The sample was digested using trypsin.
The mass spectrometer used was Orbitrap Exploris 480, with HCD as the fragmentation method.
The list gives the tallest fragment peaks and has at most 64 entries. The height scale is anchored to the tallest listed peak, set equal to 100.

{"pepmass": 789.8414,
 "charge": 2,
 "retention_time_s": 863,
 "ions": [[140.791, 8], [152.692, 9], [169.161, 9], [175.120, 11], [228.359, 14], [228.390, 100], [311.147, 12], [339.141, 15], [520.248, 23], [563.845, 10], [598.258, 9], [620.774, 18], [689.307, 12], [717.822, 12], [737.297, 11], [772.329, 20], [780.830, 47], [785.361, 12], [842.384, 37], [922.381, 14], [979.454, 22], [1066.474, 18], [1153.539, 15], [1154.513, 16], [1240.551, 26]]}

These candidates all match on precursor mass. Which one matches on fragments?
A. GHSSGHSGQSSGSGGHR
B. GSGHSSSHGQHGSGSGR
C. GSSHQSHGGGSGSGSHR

Option B. b and y ion matches: 2 for A, 13 for B and 2 for C.

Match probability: 99%
Annotation:
y1	175.12
y6	520.25
y8	785.36
y9	842.38
y10	979.45
y11	1066.47
y13	1240.55
y13(2+)	620.77
y14(2+)	689.31
y15(2+)	717.82
b4	339.14
b8	737.30
b10	922.38
a4	311.15
precursor-H2O(2+)	780.83